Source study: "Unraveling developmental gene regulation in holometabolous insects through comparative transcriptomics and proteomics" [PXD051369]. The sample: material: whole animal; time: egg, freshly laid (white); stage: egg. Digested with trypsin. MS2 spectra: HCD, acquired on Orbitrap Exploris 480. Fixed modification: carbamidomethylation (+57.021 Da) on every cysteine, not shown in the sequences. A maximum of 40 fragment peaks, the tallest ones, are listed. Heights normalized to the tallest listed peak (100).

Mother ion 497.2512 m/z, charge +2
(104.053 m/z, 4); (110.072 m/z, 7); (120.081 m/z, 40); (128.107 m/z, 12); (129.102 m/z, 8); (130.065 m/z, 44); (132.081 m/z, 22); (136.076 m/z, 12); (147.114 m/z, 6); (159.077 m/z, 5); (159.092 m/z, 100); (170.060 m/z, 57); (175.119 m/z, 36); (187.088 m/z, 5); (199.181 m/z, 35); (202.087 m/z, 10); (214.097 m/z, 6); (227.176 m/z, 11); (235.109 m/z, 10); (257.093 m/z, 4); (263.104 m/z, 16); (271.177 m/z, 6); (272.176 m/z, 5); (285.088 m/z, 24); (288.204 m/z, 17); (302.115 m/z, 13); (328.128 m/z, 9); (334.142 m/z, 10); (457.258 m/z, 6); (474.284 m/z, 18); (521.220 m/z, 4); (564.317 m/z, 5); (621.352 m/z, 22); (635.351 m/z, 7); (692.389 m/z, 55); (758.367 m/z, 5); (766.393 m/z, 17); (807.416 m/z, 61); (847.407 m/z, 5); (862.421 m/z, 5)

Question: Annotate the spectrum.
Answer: 159.092 (immonium W), 807.416 (y6), 692.389 (y5), 120.081 (immonium F), 175.119 (y1), 621.352 (y4), 474.284 (y3), 288.204 (y2), 302.115 (b2), 334.142 (int(DAF)), 457.258 (y3-NH3), 271.177 (y2-NH3)

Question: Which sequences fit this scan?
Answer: WDAFWIR
Confidence: high, 99%